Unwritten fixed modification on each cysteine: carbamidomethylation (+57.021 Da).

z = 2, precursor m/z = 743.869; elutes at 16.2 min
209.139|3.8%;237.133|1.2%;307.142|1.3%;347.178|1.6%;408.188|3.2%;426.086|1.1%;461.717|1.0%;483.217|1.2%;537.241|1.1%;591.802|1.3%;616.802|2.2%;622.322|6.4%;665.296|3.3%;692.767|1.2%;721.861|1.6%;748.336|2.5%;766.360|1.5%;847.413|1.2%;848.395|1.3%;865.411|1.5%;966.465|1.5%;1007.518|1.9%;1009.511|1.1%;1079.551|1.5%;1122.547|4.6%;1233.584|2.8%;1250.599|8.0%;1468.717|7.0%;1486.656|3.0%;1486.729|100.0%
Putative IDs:
* HVENGQTVTLTCK	near certain, 99%
Chemical formula: C61H103N19O22S | Bonds covered: 9 of 12 | Precursor neutral mass: 1485.723 Da | Residues the ladder does not order: H1-V2, E3-N4, C12-K13
Peak labels: 1486.729 (parent+), 1250.599 (y11+), 622.322 (y5+), 209.139 (a2+), 665.296 (b6+), 408.188 (y3+), 1233.584 (y11-NH3+), 748.336 (b7-H2O+), 616.802 (y11-H2O++), 1007.518 (y9+), 865.411 (b8+), 1079.551 (b10+), 966.465 (b9+), 766.360 (b7+), 848.395 (b8-NH3+), 307.142 (y2+), 237.133 (b2+), 847.413 (b8-H2O+), 537.241 (b5+)

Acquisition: The enzyme used for digestion was trypsin. The measurements were made on timsTOF Pro.